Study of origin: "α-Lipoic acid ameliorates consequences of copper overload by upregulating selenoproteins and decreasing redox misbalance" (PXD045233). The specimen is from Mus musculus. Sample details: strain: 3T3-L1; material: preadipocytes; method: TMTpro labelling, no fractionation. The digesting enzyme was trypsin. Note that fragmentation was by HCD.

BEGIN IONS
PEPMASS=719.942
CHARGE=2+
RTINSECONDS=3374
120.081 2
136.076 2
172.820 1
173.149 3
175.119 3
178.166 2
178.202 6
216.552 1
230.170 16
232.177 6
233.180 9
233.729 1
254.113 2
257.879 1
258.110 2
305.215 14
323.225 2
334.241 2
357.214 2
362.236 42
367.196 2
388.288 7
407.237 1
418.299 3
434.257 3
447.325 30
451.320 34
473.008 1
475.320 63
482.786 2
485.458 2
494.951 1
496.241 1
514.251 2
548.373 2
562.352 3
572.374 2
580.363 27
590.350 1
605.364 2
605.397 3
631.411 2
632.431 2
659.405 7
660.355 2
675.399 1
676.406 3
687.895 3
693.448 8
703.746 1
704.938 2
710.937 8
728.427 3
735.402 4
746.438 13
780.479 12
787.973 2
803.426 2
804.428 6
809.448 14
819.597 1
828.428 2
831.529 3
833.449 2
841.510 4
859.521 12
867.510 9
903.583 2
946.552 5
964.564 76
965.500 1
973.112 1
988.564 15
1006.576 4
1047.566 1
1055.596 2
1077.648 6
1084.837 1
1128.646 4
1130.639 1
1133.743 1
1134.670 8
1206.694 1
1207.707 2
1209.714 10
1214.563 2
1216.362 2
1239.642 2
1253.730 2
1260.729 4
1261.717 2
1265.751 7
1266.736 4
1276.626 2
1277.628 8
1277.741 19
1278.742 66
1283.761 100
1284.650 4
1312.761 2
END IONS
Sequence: [TMTpro]-GLPSSIEK[TMTpro] [99%]
PTMs: a TMTpro tag on the N-terminus and a TMTpro tag on K8
Chemical formula: C52[13C]14H113N11[15N]4O19
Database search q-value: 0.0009
Order not shown by the fragments: none
Labelled peaks: y1 at 451.320, y2 at 580.363, y3 at 693.448, y4 at 780.479, y5 at 867.510, y5²⁺ at 434.257, y6 at 964.564, y6²⁺ at 482.786, y7 at 1077.648, b1 at 362.236, b2 at 475.320, b3 at 572.374, b4 at 659.405, b5 at 746.438, b6 at 859.521, b7 at 988.564, y2-H2O at 562.352, y6-H2O at 946.552, b5-H2O at 728.427, b6-H2O at 841.510, a1 at 334.241, a2 at 447.325, a4 at 631.411, a6 at 831.529, prec-H2O²⁺ at 710.937, int. PSSIE at 514.251, cleaved tag at 305.215